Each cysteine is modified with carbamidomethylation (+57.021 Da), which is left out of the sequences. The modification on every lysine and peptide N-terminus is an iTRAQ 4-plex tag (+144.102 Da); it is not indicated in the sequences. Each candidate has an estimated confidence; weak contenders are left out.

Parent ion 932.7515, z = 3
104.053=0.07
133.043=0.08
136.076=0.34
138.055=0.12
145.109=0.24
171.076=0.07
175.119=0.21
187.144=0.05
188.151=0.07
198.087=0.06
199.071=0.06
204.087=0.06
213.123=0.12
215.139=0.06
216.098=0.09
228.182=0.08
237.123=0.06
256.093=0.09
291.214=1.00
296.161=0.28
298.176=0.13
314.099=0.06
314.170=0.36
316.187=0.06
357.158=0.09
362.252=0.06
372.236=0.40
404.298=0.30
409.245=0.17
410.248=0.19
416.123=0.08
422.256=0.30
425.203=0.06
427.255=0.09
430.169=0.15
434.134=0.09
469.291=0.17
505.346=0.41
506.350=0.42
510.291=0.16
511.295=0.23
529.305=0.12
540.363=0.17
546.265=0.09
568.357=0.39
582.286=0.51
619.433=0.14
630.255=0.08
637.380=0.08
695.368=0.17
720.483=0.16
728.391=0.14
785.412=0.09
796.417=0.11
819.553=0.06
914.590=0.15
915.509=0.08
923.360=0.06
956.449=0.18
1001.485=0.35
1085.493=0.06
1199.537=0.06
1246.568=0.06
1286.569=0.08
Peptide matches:
  LNPVCGTDMNTYSNECTLCMK - 99%
Elemental formula: C108[13C]6H186N30[15N]2O39S5; Error: +0.9 ppm; Explained intensity: 52%; Bonds covered: 16 of 20; Protein: Serine protease inhibitor Kazal-type 2 (Spink2, Q8BMY7); Location: 50-70; Taxon: Mus musculus; Measured neutral mass: 2795.233 Da
Explained peaks: y(1) at 291.214; y(3) at 582.286; b(2) at 372.236; b(4) at 568.357; b(8) at 1001.485; immonium Y at 136.076; y(2) at 422.256; whole tag at 145.109; y(6) at 956.449; b(3) at 469.291; y(4) at 695.368; a(4) at 540.363; b(5) at 728.391; y(5) at 796.417; b(6) at 785.412; internal-PVC at 357.158; internal-CGTD at 434.134; internal-NT at 216.098; internal-PVCGTD at 630.255; immonium C(cam) at 133.043; y(9) at 1286.569; immonium M at 104.053; y(7) at 1085.493; b(10) at 1246.568; internal-NT-H2O at 198.087; internal-TL at 215.139; y(8) at 1199.537; internal-TL-CO at 187.144

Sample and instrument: The specimen is from Mus musculus. Protease: trypsin. Spectra were acquired on Q Exactive.